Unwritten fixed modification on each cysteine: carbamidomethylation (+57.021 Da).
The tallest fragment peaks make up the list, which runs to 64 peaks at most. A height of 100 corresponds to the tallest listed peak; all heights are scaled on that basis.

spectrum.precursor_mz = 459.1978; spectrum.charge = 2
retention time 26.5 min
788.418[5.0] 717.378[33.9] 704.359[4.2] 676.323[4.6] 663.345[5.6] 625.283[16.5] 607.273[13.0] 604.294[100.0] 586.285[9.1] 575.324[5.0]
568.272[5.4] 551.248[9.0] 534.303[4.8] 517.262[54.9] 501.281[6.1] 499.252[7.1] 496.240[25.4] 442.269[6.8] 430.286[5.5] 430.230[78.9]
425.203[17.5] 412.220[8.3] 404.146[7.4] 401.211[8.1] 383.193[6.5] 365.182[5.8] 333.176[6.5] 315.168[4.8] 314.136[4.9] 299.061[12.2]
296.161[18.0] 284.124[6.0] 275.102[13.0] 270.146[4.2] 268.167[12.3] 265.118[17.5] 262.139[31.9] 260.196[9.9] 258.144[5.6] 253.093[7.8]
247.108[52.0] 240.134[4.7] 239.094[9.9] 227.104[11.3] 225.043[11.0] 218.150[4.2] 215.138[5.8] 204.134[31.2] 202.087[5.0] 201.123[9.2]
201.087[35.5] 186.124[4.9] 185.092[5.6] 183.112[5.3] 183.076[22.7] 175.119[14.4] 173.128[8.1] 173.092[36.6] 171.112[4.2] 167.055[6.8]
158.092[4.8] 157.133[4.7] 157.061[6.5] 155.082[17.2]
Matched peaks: 262.139 y2; 496.240 y4; 265.118 a2; 425.203 y3; 625.283 y5; 607.273 y5-18; 275.102 b2-18; 404.146 b3-18
Best candidate: EYEAYDK - secure
Modifications: none | Molecular formula: C41H56N8O16 | Theoretical neutral mass: 916.3814 Da | Precursor mass error: -0.4 ppm | Matched intensity: 15% | Bonds covered: 4 of 6 | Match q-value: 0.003 | Neutral mass: 916.381 Da

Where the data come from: In terms of species, the sample is from Aquifex aeolicus. Conditions of this sample: strain: VF5; material: cells; medium: SME mineral medium with thiosulfate under H2/CO2; time: late exponential phase; extract: total protein extract (5% SDS), S-Trap digestion. The sample was digested using trypsin. Mass spectrometer Q Exactive, fragmentation HCD.